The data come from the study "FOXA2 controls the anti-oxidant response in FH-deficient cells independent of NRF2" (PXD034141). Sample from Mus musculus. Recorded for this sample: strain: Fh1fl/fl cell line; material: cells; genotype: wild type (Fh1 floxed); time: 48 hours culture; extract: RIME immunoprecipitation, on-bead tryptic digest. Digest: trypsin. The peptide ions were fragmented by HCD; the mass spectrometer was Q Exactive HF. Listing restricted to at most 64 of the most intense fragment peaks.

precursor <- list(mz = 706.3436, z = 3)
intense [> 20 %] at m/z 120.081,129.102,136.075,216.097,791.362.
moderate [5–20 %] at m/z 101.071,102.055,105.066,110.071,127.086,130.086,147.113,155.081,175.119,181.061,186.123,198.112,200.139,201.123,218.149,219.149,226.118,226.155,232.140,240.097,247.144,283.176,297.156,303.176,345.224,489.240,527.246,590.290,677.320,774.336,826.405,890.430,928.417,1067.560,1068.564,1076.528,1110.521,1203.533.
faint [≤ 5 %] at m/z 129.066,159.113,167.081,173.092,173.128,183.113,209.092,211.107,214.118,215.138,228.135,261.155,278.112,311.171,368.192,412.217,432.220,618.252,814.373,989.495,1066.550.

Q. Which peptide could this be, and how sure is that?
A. LSGDGMGPVNISVVNSTGGNGGK
Estimated confidence: 99%

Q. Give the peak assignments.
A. 129.102 [y(1)-H2O], 130.086 [y(1)-NH3], 147.113 [y(1)], 173.128 [a(2)], 183.113 [b(2)-H2O], 186.123 [y(2)-H2O], 201.123 [b(2)], 216.097 [internal TGG], 261.155 [y(3)], 311.171 [internal PVN], 368.192 [internal GPVN], 432.220 [y(5)], 489.240 [y(6)], 590.290 [y(7)], 618.252 [b(7)], 677.320 [y(8)], 774.336 [y(9)-NH3], 791.362 [y(9)], 814.373 [b(9)], 890.430 [y(10)], 928.417 [b(10)], 989.495 [y(11)], 1076.528 [y(12)], 1110.521 [b(12)-H2O]

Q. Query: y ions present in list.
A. y1, y3, y5, y6, y7, y8, y9, y10, y11 and y12.